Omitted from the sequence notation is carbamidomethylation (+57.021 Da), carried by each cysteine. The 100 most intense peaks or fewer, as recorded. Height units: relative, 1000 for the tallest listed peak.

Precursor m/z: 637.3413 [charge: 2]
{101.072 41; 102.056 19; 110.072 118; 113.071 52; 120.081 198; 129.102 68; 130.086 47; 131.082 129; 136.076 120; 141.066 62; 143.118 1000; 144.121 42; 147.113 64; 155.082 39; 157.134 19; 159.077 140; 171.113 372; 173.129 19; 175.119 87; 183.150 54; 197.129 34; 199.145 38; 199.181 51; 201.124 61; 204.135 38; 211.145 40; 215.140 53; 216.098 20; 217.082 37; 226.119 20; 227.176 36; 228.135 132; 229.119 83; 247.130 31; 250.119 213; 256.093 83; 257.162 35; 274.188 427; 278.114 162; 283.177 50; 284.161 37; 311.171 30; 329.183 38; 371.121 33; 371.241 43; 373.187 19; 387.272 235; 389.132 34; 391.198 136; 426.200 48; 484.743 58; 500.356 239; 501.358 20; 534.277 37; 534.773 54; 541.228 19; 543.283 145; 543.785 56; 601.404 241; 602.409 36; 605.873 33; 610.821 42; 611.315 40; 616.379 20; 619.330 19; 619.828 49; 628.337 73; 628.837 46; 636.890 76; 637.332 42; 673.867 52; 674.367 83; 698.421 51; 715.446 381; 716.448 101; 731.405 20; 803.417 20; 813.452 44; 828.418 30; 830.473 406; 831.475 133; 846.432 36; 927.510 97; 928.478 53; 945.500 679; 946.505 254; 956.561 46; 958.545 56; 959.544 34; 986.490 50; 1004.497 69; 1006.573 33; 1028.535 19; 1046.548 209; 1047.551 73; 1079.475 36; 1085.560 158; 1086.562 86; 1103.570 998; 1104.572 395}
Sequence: GLGTDDNTLIRV
Confidence: 99%
Could also be: -
Chemical formula: C53H92N16O20; Mass error: +0.5 ppm; Share of listed intensity explained: 71%; Bonds covered: 9 of 11; Residues the ladder does not order: G1-L2, R11-V12
Ion assignments:
131.082: internal GT-CO
141.066: internal GT-H2O
143.118: a2
144.121: a2 isotope
159.077: internal GT
171.113: b2
197.129: internal TL-H2O
199.181: internal LI-CO
215.140: internal TL
216.098: internal NT
217.082: internal TD
227.176: internal LI
228.135: b3
257.162: y2-NH3
274.188: y2
311.171: b4-H2O
329.183: b4
387.272: y3
389.132: internal GTDD
426.200: b5-H2O
500.356: y4
501.358: y4 isotope
541.228: b6-H2O
543.283: y10-H2O++
543.785: y10-H2O++ isotope
601.404: y5
602.409: y5 isotope
628.337: prec-H2O++
628.837: prec-H2O++ isotope
698.421: y6-NH3
715.446: y6
716.448: y6 isotope
813.452: y7-NH3
830.473: y7
831.475: y7 isotope
928.478: y8-NH3
945.500: y8
946.505: y8 isotope
1028.535: y9-H2O
1046.548: y9
1047.551: y9 isotope
1085.560: y10-H2O
1086.562: y10-H2O isotope
1103.570: y10
1104.572: y10 isotope

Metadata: Sample source (organism): Homo sapiens. Experimental condition: material: stimulated saliva; extract: LysC and trypsin digest; method: nano-LC C18 reversed phase, Q Exactive HF, top12 DDA HCD. Fragmented by HCD.